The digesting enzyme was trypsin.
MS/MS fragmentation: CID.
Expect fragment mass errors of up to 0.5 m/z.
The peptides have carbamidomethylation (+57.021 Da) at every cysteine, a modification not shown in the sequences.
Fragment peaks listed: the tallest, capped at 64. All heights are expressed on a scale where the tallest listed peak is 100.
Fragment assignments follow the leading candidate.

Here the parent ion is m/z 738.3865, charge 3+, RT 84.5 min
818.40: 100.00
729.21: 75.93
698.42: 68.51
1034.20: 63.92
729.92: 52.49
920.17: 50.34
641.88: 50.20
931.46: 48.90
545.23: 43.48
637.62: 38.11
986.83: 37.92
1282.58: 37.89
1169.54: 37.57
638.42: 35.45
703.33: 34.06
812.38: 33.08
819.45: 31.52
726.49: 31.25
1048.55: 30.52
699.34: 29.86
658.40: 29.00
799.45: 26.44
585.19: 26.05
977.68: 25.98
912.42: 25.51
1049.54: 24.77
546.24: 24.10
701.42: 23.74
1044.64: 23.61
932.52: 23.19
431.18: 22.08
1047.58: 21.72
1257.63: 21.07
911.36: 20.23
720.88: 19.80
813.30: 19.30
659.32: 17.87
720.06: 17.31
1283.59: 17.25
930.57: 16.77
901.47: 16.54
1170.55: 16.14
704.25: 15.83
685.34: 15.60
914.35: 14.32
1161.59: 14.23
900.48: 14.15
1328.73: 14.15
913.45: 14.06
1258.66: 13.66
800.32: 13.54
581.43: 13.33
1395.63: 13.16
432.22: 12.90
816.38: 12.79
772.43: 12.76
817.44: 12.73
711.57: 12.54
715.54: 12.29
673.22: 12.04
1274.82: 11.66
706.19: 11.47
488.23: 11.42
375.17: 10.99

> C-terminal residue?
That is lysine (K).

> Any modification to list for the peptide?
No, there is none to report.

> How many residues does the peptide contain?
The peptide has 21 residues.

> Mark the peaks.
818.40 [y7+], 698.42 [b14++], 1034.20 [b20++], 920.17 [b18++], 641.88 [b13++], 931.46 [y8+], 1282.58 [b13+], 1169.54 [b12+], 703.33 [y6+], 812.38 [b8+], 819.45 [y7+ 13C], 799.45 [b16++], 585.19 [b12++], 977.68 [b19++], 701.42 [y13++], 1044.64 [y9+], 932.52 [y8+ 13C], 813.30 [b8+ 13C], 1283.59 [b13+ 13C], 1170.55 [b12+ 13C], 704.25 [y6+ 13C], 685.34 [y6-H2O+], 900.48 [y17++], 1395.63 [b14+], 673.22 [y12++], 488.23 [y4+], 375.17 [y3+]

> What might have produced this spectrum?
WGGLGEVLGGNELIDSQLDIK 99%

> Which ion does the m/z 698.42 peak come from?
That's b14++ at m/z 698.42, in other words the first 14 residues (WGGLGEVLGGNELI), charge 2+.

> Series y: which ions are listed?
y3, y4, y6, y7, y8, y9, y12, y13 and y17.